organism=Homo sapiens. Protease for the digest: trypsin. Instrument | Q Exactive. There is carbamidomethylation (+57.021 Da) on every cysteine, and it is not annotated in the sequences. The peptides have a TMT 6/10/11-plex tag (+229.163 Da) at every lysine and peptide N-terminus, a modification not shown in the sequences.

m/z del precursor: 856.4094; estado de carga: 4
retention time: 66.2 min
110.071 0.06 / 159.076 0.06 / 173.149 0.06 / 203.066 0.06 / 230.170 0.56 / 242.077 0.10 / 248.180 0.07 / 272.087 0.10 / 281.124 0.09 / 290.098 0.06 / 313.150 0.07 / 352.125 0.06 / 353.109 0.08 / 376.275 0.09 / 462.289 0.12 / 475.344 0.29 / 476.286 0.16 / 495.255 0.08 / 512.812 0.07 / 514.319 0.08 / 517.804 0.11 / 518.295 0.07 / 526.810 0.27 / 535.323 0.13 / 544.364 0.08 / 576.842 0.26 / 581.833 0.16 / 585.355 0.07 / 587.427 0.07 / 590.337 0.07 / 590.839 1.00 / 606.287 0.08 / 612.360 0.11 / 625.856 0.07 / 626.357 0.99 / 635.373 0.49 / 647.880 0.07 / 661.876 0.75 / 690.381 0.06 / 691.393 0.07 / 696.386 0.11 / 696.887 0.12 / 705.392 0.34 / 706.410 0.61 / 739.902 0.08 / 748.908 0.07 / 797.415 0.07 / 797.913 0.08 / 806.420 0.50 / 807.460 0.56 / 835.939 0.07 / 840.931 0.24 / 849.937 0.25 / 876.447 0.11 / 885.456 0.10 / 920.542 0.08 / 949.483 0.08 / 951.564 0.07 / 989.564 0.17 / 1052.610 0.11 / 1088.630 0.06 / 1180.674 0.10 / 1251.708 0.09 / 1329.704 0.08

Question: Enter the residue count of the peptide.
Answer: Length: 26 residues.

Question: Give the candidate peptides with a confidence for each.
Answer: KGGSYTQAASSDSAQGS(+79.97)DVS(+79.97)LTACKV
Posterior probability: 95%

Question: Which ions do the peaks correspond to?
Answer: [(475.34, "y_2"), (635.37, "y_3"), (706.41, "y_4"), (807.46, "y_5"), (920.54, "y_6"), (587.43, "b_1"), (951.56, "b_5"), (476.29, "b_5++"), (1052.61, "b_6"), (526.81, "b_6++"), (1180.67, "b_7"), (590.84, "b_7++"), (1251.71, "b_8"), (626.36, "b_8++"), (661.88, "b_9++"), (705.39, "b_10++"), (748.91, "b_11++"), (806.42, "b_12++"), (849.94, "b_13++"), (885.46, "b_14++"), (949.48, "b_15++"), (989.56, "y_7-H3PO4"), (1088.63, "y_8-H3PO4"), (517.80, "b_6-H2O++"), (518.30, "b_6-NH3++"), (581.83, "b_7-H2O++"), (696.39, "b_10-H2O++"), (739.90, "b_11-H2O++"), (797.42, "b_12-H2O++"), (797.91, "b_12-NH3++"), (840.93, "b_13-H2O++"), (876.45, "b_14-H2O++"), (159.08, "int. AS"), (203.07, "int. SD"), (272.09, "int. SSD-H2O"), (290.10, "int. SSD"), (690.38, "int. TACK"), (230.17, "whole tag"), (696.89, "b_10-H2O++ 13C")]

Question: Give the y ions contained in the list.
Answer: y2, y3, y4, y5 and y6.

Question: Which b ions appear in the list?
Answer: b1, b5, b6, b7, b8, b9, b10, b11, b12, b13, b14 and b15.

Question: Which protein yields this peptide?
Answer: HLA class I histocompatibility antigen, A alpha chain (HLA-A, P04439), residues 340 to 365.